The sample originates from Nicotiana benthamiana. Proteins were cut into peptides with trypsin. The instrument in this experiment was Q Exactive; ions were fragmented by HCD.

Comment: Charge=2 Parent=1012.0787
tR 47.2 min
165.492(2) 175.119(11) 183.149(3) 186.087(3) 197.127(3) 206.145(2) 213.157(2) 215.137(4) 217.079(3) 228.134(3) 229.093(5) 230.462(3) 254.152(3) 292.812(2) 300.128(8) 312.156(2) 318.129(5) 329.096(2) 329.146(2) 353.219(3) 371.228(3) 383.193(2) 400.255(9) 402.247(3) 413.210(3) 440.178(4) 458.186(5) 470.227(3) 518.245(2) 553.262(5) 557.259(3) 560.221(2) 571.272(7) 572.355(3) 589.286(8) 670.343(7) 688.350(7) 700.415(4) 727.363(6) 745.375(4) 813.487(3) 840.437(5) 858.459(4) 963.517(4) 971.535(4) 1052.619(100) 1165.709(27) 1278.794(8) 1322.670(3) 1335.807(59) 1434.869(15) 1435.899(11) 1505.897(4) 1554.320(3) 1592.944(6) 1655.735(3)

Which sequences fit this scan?
TSELSAVGLLPAALQGINIR 99%

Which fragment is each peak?
175.119 y1 | 186.087 int(QG) | 228.134 int(IN) | 318.129 b3 | 353.219 int(LPAA) | 371.228 int(LSAV) | 402.247 y3 | 413.210 b4-18 | 518.245 b5 | 571.272 b6-18 | 572.355 y5 | 589.286 b6 | 670.343 b7-18 | 688.350 b7 | 700.415 y6 | 727.363 b8-18 | 745.375 b8 | 813.487 y7 | 840.437 b9-18 | 858.459 b9 | 971.535 b10 | 1052.619 y10 | 1165.709 y11 | 1278.794 y12 | 1335.807 y13 | 1434.869 y14 | 1505.897 y15 | 1592.944 y16

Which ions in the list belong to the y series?
y1, y3, y5, y6, y7, y10, y11, y12, y13, y14, y15 and y16.

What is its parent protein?
Glucose-6-phosphate isomerase (LOC104220853, A0A1U7W784, Nicotiana sylvestris), residues 311 to 330; number of other genes with the same peptide: 1.